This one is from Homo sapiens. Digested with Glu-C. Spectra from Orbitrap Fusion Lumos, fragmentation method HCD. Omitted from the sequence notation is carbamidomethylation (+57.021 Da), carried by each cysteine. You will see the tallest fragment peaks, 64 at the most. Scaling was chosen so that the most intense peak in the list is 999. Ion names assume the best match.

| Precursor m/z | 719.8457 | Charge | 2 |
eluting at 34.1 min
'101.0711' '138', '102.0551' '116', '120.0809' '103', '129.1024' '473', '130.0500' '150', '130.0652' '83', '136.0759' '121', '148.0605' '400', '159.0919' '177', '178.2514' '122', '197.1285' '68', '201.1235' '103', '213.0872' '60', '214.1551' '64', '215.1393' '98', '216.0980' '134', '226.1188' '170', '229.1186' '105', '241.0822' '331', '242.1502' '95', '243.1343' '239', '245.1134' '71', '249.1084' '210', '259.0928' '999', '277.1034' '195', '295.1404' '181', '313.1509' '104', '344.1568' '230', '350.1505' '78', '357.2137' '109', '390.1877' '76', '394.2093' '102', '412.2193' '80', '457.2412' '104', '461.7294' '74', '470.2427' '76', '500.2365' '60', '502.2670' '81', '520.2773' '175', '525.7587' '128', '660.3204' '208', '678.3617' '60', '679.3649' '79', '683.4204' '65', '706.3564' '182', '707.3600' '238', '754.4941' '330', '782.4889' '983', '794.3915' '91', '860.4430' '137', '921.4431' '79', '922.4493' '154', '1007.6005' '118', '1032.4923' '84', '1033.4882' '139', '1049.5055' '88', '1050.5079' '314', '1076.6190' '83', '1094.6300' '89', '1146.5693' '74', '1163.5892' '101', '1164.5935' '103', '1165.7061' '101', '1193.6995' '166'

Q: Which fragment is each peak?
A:
y(1): 148.06
y(2): 277.10
y(3): 390.19
b(2): 229.12
b(3): 357.21
b(4): 520.28
b(5): 706.36
b(7): 921.44
b(8): 1049.51
y(1)-H2O: 130.05
y(2)-H2O: 259.09
y(4)-H2O: 500.24
b(4)-H2O: 502.27
a(2): 201.12
a(5): 678.36
int(SQQ): 344.16
int(SQQI): 457.24
immonium Q: 101.07
immonium E: 102.06
immonium Y: 136.08
immonium W: 159.09

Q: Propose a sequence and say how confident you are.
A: LDKYWSQQIEE, probability 99%

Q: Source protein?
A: Keratin, type I cytoskeletal 18 (KRT18, P05783), residues 267 to 277.

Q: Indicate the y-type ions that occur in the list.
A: y1, y2 and y3.

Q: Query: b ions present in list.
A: b2, b3, b4, b5, b7 and b8.